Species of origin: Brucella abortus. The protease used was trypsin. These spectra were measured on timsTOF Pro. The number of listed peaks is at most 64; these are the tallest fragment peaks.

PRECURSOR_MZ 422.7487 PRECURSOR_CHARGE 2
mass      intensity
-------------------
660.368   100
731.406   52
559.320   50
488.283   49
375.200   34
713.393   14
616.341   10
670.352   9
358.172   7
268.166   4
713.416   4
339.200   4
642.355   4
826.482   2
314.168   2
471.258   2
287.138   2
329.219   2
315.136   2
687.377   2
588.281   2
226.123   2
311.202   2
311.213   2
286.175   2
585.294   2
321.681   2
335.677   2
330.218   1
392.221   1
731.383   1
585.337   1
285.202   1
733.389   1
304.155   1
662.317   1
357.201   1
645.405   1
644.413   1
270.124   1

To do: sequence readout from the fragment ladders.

Neutral mass 843.483 Da (precursor m/z 422.7487, 2+).

y ladder (C-terminus first), start = water + proton (19.018):
y ion 375.200: +356.182 = an unassigned stretch
y ion 488.283: +113.083 = L/I
y ion 559.320: +71.037 = A
y ion 660.368: +101.048 = T
y ion 731.406: +71.038 = A
From the end of the y ladder to the whole peptide (MH+): 113.08 = L/I

Reading, N- to C-terminus: LATAL<gap 356.182> (unresolved stretches are given as masses). I and L are not distinguished.

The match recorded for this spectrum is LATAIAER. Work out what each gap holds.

Gap 356.182 -> AER (356.181)
Total: 843.481 Da calculated, 843.483 Da from the precursor.

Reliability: 99%
Marked peaks:
268.166: b3-H2O
286.175: b3
287.138: y2-NH3
321.681: y6-H2O^2
339.200: b4-H2O
357.201: y7-H2O^2
358.172: y3-NH3
375.200: y3
471.258: y4-NH3
488.283: y4
559.320: y5
642.355: y6-H2O
660.368: y6
713.393: y7-H2O
731.406: y7